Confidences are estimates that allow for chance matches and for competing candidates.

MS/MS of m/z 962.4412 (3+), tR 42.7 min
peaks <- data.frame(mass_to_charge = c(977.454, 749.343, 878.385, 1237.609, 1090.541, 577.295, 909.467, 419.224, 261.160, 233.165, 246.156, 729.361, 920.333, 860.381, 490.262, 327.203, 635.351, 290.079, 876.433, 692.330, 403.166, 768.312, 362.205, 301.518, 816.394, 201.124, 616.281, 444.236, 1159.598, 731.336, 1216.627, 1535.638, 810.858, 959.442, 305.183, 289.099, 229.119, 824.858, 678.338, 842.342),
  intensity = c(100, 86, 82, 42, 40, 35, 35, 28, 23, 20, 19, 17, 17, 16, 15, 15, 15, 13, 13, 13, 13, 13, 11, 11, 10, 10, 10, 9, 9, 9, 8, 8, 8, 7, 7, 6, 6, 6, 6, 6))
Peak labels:
305.18 y3+
362.21 y4+
419.22 y5+
490.26 y6+
577.30 y7+
692.33 y8+
749.34 y9+
878.39 y10+
977.45 y11+
1090.54 y12+
1237.61 y13+
201.12 b2+
920.33 b8+
768.31 b13++
824.86 b14++
731.34 y9-H2O+
860.38 y10-H2O+
959.44 y11-H2O+
229.12 internal VE
233.17 internal IF-CO
261.16 internal IF
289.10 internal C(cam)Q
290.08 internal C(cam)E
327.20 internal PTK
403.17 internal C(cam)EI
616.28 internal PTKC(cam)E
729.36 internal PTKC(cam)EI
Top candidate: LSDC(cam)QSNDPTKC(cam)EIFIVEGDSAGGSAK
Estimated probability: 99%
Backbone bonds with an ion: 14 of 26
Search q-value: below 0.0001
Protein match: DNA gyrase subunit B (gyrB, A0ABY6II57)
Protein's organism: Streptomyces peucetius
Precursor neutral mass: 2884.302 Da
Stretches of unproven order: L1-S2, D3-D8, P9-E13, S25-K27

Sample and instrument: The sample was obtained from Streptomyces peucetius subsp. caesius. The enzyme used for digestion was trypsin. Fragment spectra were generated by HCD and measured on Q Exactive HF.